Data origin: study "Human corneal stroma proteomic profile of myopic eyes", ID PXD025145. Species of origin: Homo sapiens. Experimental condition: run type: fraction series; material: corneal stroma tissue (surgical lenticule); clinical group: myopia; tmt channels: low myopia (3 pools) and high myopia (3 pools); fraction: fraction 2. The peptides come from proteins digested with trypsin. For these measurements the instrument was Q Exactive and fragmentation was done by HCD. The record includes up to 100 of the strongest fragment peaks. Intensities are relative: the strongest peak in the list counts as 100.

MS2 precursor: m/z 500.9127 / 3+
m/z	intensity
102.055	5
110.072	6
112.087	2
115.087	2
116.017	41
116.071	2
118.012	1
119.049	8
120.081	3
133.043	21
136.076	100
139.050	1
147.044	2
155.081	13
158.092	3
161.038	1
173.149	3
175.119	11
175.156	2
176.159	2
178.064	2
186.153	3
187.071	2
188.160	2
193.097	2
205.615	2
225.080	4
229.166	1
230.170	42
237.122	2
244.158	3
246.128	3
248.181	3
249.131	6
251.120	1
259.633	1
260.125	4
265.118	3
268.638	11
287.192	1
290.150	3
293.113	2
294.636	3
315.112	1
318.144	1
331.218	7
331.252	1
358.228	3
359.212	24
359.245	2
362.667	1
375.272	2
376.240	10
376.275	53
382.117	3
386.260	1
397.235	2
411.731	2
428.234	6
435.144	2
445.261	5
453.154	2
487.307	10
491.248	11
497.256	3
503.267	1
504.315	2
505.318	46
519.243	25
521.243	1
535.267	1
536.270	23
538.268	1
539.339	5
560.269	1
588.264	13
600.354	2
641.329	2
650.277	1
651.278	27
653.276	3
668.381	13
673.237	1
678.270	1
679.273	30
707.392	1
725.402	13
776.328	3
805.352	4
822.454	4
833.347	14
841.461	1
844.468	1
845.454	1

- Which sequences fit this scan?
  [+229.1629]-EC[+57.0215]C[+57.0215]PGYEK[+229.1629]
ID confidence: confident

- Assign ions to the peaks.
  {"102.06": "imm(E)", "133.04": "imm(C(cam))", "136.08": "imm(Y)", "155.08": "internal PG", "230.17": "tag ion", "244.16": "y2-H2O 2+", "265.12": "internal YE-CO", "293.11": "internal YE", "315.11": "internal C[+57.0215]PG", "318.14": "internal PGY", "331.22": "a1", "359.21": "b1", "359.25": "y1-NH3", "376.28": "y1", "411.73": "y5 2+", "487.31": "y2-H2O", "491.25": "a2", "505.32": "y2", "519.24": "b2", "651.28": "a3", "668.38": "y3", "679.27": "b3", "707.39": "y4-H2O", "725.40": "y4", "776.33": "b4", "805.35": "a5", "822.45": "y5", "833.35": "b5"}

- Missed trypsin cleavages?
  Count: 0.